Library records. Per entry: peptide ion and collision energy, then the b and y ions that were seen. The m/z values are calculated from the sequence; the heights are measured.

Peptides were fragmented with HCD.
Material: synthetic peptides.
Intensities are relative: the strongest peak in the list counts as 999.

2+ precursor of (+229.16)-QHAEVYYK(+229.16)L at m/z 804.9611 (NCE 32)
(358.229,999) b1
(489.360,340) y2
(495.288,559) b2
(566.325,410) b3
(626.350,300) y8++
(652.423,360) y3
(695.367,519) b4
(739.414,629) b8++
(794.436,430) b5
(815.486,609) y4
(914.555,410) y5
(957.499,310) b6
(1043.597,420) y6
(1114.635,480) y7
(1120.562,180) b7
(1251.693,529) y8

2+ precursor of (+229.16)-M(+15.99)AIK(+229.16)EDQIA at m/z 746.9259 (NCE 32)
(377.206,109) b1
(448.243,43) b2
(459.796,43) b4++
(524.317,87) b5++
(561.327,43) b3
(581.831,999) b6++
(645.860,456) b7++
(702.402,510) b8++
(932.525,54) y6
(1045.609,33) y7
(1116.646,76) y8

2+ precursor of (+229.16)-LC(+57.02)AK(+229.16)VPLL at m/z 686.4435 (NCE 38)
(245.186,40) y2
(342.239,120) y3
(343.254,210) b1
(441.307,10) y4
(466.294,609) b4++
(503.285,120) b2
(515.320,80) y7++
(515.828,999) b5++
(564.354,100) b6++
(574.322,80) b3
(620.896,370) b7++
(798.565,40) y5
(869.602,50) y6
(931.580,120) b4
(1029.633,110) y7
(1030.648,130) b5

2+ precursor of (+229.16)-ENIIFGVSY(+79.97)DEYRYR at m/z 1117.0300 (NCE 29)
(175.119,300) y1
(338.182,180) y2
(359.213,420) b1
(473.256,370) b2
(494.283,90) y3
(586.340,819) b3
(657.347,290) y4
(694.288,30) y10++
(699.424,999) b4
(786.389,789) y5
(824.364,30) y12++
(846.492,509) b5
(901.416,80) y6
(903.514,200) b6
(937.927,170) y14++
(948.443,30) b13++
(1002.582,310) b7
(1029.974,100) b14++
(1089.614,90) b8
(1144.446,60) y7
(1231.478,180) y8
(1330.546,30) y9
(1387.568,190) y10
(1447.671,240) b10
(1534.636,180) y11
(1647.720,80) y12

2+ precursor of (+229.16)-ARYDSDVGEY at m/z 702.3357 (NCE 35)
(182.081,220) y1
(301.207,20) b1
(411.719,30) b5++
(457.308,20) b2
(469.232,999) b6++
(518.767,70) b7++
(547.277,160) b8++
(611.799,210) b9++
(735.399,30) b4
(937.458,110) b6
(1036.526,20) b7
(1093.548,30) b8
(1222.590,10) b9

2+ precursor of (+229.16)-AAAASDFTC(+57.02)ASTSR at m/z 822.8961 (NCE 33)
(175.119,300) y1
(262.151,110) y2
(301.207,789) b1
(363.199,60) y3
(372.244,649) b2
(443.282,599) b3
(450.231,80) y4
(514.319,420) b4
(521.268,90) y5
(601.351,160) b5
(681.298,80) y6
(716.378,999) b6
(782.346,130) y7
(863.446,250) b7
(929.415,829) y8
(964.494,220) b8
(1044.442,120) y9
(1124.524,110) b9
(1131.474,210) y10
(1195.562,100) b10
(1202.511,270) y11
(1273.548,240) y12
(1282.594,50) b11
(1344.585,300) y13

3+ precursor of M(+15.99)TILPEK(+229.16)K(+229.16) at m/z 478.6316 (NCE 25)
(249.090,170) b2
(362.174,150) b3
(367.270,20) y2++
(376.276,80) y1
(431.792,30) y3++
(475.258,30) b4
(480.318,999) y4++
(536.860,509) y5++
(593.402,310) y6++
(643.926,50) y7++

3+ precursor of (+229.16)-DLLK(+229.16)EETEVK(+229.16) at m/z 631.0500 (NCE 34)
(345.197,999) b1
(376.276,805) y1
(458.281,389) b2
(464.815,375) b4++
(475.344,541) y2
(529.337,555) b5++
(571.365,319) b3
(593.858,846) b6++
(604.387,250) y3
(644.382,278) b7++
(660.892,347) y7++
(705.434,486) y4
(708.903,680) b8++
(717.434,250) y8++
(758.437,291) b9++
(773.976,527) y9++
(834.477,208) y5
(963.520,166) y6
(1416.799,28) b8

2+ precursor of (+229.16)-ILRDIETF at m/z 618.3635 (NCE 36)
(166.086,500) y1
(267.134,390) y2
(343.254,219) b1
(364.237,999) b4++
(420.779,109) b5++
(456.338,172) b2
(485.300,983) b6++
(535.824,390) b7++
(612.439,31) b3
(727.466,140) b4
(780.389,109) y6
(840.550,62) b5
(893.473,328) y7
(969.593,219) b6
(1070.641,47) b7

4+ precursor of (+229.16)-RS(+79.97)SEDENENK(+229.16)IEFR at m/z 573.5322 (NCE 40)
(175.119,999) y1
(193.639,190) b1++
(226.119,30) y3++
(277.138,170) b2++
(322.187,759) y2
(386.271,50) b1
(442.689,230) b5++
(451.230,120) y3
(461.290,70) y5++
(518.311,170) y6++
(564.232,50) b7++
(564.314,190) y4
(576.605,100) b10+++
(582.832,150) y7++
(628.753,40) b8++
(639.854,160) y8++
(657.314,70) b12+++
(704.375,260) y9++
(761.889,100) y10++
(869.926,40) y12++

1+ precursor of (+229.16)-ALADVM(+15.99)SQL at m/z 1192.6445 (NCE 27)
(260.160,10) y2
(301.207,150) b1
(347.193,10) y3
(414.291,250) b2
(485.328,290) b3
(494.228,30) y4
(593.296,10) y5
(600.355,999) b4
(699.424,689) b5
(779.360,10) y7
(846.459,360) b6
(892.444,30) y8
(933.491,200) b7
(1061.550,320) b8